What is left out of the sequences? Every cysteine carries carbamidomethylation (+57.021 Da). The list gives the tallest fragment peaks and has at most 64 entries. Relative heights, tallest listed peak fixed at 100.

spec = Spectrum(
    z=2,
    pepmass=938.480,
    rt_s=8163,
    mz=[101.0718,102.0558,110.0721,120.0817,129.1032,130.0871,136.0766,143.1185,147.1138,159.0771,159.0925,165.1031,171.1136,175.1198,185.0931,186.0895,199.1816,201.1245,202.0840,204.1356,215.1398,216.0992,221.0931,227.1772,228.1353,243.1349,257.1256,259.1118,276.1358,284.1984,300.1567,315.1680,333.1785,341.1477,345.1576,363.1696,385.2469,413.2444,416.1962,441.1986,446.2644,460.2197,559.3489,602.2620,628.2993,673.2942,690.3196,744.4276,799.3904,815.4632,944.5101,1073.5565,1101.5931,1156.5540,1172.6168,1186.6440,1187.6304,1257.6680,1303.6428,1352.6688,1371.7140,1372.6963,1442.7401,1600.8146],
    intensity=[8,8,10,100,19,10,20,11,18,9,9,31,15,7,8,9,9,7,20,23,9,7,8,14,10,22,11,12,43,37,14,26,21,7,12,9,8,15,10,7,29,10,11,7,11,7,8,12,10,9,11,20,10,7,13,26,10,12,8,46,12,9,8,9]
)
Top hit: FQSAANALEEANAIIEGK (confident, 99%)
Monoisotopic mass: 1874.9374 Da
What each peak is:
101.0718: Q immonium
102.0558: E immonium
120.0817: F immonium
129.1032: y1-H2O
130.0871: y1-NH3
147.1138: y1
159.0771: int SA
186.0895: int AN
199.1816: int II-CO
204.1356: y2
215.1398: int LE-CO
216.0992: int QS
227.1772: int II
243.1349: int LE
257.1256: int AAN
259.1118: b2-NH3
276.1358: b2
300.1567: int IEG
315.1680: y3-H2O
333.1785: y3
345.1576: b3-H2O
363.1696: b3
413.2444: int IIEG
416.1962: b4-H2O
446.2644: y4
559.3489: y5
602.2620: b6-NH3
673.2942: b7-NH3
690.3196: b7
744.4276: y7
815.4632: y8
944.5101: y9
1073.5565: y10
1186.6440: y11
1257.6680: y12
1371.7140: y13
1442.7401: y14
1600.8146: y16

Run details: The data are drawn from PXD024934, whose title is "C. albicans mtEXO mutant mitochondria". In terms of species, the sample is from Candida albicans. Experimental condition: material: isolated mitochondria; extract: FASP trypsin digest. Digestion enzyme: trypsin. How were the spectra acquired? On LTQ Orbitrap Elite, using HCD.